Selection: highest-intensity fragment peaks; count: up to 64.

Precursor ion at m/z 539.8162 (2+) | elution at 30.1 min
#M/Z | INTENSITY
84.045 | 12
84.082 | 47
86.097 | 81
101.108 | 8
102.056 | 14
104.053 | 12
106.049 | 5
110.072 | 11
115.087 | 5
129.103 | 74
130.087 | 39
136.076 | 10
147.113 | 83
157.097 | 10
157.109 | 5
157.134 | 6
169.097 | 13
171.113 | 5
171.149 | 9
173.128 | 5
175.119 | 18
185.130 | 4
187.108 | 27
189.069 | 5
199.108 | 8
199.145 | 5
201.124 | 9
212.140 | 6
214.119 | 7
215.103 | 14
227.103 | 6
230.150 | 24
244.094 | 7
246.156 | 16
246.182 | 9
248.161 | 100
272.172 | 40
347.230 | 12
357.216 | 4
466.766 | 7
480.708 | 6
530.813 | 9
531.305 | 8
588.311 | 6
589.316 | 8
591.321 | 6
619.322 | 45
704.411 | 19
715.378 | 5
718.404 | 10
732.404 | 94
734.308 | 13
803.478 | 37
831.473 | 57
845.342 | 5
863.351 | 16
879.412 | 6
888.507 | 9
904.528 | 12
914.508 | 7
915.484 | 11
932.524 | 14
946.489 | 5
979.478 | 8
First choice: REVYALVTK (99%)
Modifications: none; Formula: C49H83N13O14; Error: -0.4 ppm; Bonds covered: 4 of 8; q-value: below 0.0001; From protein: Asparagine synthetase domain-containing protein (Pden_3554, A1B7Y0); Position in protein: 502-510; Observed mass: 1077.618 Da; Residues the ladder does not order: R1-A5
Peak identities: imm. E-H2O 84.05; imm. K-NH3 84.08; imm. L/I 86.10; imm. K 101.11; imm. E 102.06; y1-H2O 129.10; y1-NH3 130.09; imm. Y 136.08; y1 147.11; int. AL-CO 157.13; int. VT-CO 173.13; int. AL 185.13; int. VT 201.12; y2-H2O 230.15; y2 248.16; y3 347.23; b8^2+ 466.77; p-H2O^2+ 530.81; p-NH3^2+ 531.31; a5 591.32; b5 619.32; a6 704.41; b6-NH3 715.38; b6 732.40; a7 803.48; b7 831.47; a8 904.53; b8-H2O 914.51; b8 932.52

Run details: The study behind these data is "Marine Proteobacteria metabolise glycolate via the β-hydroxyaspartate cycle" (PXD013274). organism=Paracoccus denitrificans PD1222. Sample conditions: strain: PD1222; material: cells; time: mid-exponential phase; extract: SDS lysate, tryptic peptides (SP3). Proteins were cut into peptides with trypsin. Instrument: Q Exactive.